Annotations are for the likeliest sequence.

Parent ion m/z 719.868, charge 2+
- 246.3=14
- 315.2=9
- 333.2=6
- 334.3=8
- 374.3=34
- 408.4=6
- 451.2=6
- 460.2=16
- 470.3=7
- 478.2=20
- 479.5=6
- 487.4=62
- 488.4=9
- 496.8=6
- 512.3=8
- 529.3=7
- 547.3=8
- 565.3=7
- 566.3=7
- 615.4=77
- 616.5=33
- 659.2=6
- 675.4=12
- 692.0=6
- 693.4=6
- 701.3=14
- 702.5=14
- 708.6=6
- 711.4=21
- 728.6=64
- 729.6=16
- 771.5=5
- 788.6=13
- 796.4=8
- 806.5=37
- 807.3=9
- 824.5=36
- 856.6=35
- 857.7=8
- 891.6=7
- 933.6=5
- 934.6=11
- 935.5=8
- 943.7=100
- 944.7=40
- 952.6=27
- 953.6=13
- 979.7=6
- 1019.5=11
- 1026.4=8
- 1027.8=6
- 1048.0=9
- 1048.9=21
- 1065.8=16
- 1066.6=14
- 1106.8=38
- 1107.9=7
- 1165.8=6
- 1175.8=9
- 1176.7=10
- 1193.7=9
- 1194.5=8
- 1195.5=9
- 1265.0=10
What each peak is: 246.3: y2 +AR | 374.3: y3 +Q | 487.4: y4 +L | 615.4: y5 +Q | 728.6: y6 +L | 856.6: y7 +Q | 943.7: y8 +S | 1106.8: y9 +Y | 333.2: b4 | 824.5: b8 | 952.6: b9 +Q | 1193.7: b11 +LQ | 315.2: b4-H2O | 478.2: b5-H2O | 565.3: b6-H2O | 566.3: b6-NH3 | 693.4: b7-H2O | 806.5: b8-H2O | 934.6: b9-H2O | 1176.7: b11-NH3 | 796.4: a8 | 1165.8: a11 | 488.4: y4 13C | 616.5: y5 13C | 729.6: y6 13C | 807.3: b8-H2O 13C | 857.7: y7 13C | 944.7: y8 13C | 953.6: b9 13C | 1107.9: y9 13C | 1194.5: b11 13C
Proposed sequence: SSGTYSQLQLQAR
Probability: 99%
Modifications: none; Molecular formula: C60H99N19O22; Calculated monoisotopic mass: 1437.7212 Da; Matched intensity: 71%; Bonds covered: 8 of 12; From protein: Caprin family member 2 (Caprin2, A0ABK0M449); Organism: Rattus norvegicus; Peptide ends: one end was not made by the enzyme; Residues the ladder does not order: S1-T4, A12-R13

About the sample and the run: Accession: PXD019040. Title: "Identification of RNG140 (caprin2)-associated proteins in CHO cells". organism=Rattus norvegicus. Experimental condition: strain: CHO; material: cells; genotype: stable expression of RNG140-GFP; treatment: anti-GFP immunoprecipitation; extract: immunoprecipitate, in-gel trypsin digest. Digestion of the proteins employed trypsin. MS instrument: LTQ Orbitrap Elite. Fragment m/z values are accurate only to about 0.5.